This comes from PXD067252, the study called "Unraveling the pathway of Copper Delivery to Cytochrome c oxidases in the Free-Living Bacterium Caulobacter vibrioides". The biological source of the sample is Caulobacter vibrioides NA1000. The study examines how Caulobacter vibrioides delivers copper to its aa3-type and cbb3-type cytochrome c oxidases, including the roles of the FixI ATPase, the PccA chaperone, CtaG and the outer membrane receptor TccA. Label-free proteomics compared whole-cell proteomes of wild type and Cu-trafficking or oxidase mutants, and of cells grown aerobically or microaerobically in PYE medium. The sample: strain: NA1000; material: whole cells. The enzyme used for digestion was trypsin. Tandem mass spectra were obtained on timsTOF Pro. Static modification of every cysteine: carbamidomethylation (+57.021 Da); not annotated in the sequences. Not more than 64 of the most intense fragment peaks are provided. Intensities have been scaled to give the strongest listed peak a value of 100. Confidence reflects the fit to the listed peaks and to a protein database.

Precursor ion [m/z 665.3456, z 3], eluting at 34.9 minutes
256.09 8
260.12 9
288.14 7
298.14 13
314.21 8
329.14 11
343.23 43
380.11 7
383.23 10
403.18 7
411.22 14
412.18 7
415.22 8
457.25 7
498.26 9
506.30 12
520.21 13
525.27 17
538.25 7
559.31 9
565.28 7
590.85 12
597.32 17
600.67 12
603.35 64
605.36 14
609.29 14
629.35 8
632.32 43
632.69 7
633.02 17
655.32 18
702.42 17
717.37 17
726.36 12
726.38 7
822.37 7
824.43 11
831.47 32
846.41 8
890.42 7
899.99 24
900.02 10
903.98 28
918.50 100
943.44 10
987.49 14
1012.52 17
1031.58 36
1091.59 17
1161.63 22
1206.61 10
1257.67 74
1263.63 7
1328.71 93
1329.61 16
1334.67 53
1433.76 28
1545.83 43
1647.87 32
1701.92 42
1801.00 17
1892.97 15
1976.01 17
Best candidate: TSSATLVAGDAGAFRVDEVK, 0.90
Chemical formula: C85H140N24O31 | Mass error: +1.7 ppm | From protein: Isoleucine--tRNA ligase (ileS, Q9AAA5) | Taxon: Caulobacter vibrioides | Order not shown by the fragments: S2-A4, T5-L6, A11-K20
Explained peaks:
1334.67  y13
632.32  y12++
1647.87  y16
1433.76  y14
1091.59  y10
717.37  y14++
1892.97  y19
329.14  b4-H2O
824.43  y16++
1206.61  y11
1263.63  y12
Looks chimeric with: APELSEVPYPVK/2 at m/z 664.86, with b3 298.14, y3 343.23, b4 411.22, b5 498.26, y5 603.35, y6 702.42, b7 726.36, y7 831.47, y8 918.50, y9 1031.58, y11 1257.67